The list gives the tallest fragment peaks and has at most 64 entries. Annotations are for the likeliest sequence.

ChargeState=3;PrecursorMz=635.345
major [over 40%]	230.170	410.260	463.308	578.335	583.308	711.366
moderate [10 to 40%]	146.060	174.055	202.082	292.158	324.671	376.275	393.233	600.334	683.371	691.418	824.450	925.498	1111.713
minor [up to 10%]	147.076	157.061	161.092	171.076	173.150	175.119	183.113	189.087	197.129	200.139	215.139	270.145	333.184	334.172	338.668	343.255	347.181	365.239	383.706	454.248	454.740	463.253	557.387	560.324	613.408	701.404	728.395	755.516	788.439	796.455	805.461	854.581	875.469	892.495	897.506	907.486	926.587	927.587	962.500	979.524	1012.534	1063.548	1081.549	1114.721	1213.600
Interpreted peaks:
376.275 → y1
463.308 → y2
578.335 → y3
691.418 → y4
805.461 → y5
892.495 → y6
979.524 → y7
393.233 → b1
583.308 → b2
711.366 → b3
824.450 → b4
925.498 → b5
1012.534 → b6
1213.600 → b8
560.324 → y3-H2O
788.439 → y5-NH3
875.469 → y6-NH3
962.500 → y7-NH3
1063.548 → y8-NH3
907.486 → b5-H2O
1081.549 → b7-H2O
365.239 → a1
683.371 → a3
796.455 → a4
897.506 → a5
161.092 → internal TS-CO
171.076 → internal TS-H2O
189.087 → internal TS
197.129 → internal LT-H2O
202.082 → internal SN
215.139 → internal LT
230.170 → intact tag
Candidates, best first:
1. [TMT6plex]-YW[Trp->Kynurenin]QLTSSNLDSK[TMT6plex] (90%)
Modifications: a TMT 6/10/11-plex tag on the N-terminus, oxidation to kynurenine on W2 and a TMT 6/10/11-plex tag on K12; Bond coverage: 11 of 11; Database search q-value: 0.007; Neutral mass: 1903.013 Da; Residues the ladder does not order: none

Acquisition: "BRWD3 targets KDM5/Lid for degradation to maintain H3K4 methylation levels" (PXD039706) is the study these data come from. The biological source of the sample is Drosophila melanogaster. Conditions of this sample: material: embryos; time: 18-24 h after egg laying; extract: anti-HA immunoprecipitation; mixed conditions: BRWD3-HA IP and Oregon-R control IP, 3 replicates each. The proteins had been digested by trypsin. Note that the data were acquired on Orbitrap Fusion with HCD fragmentation.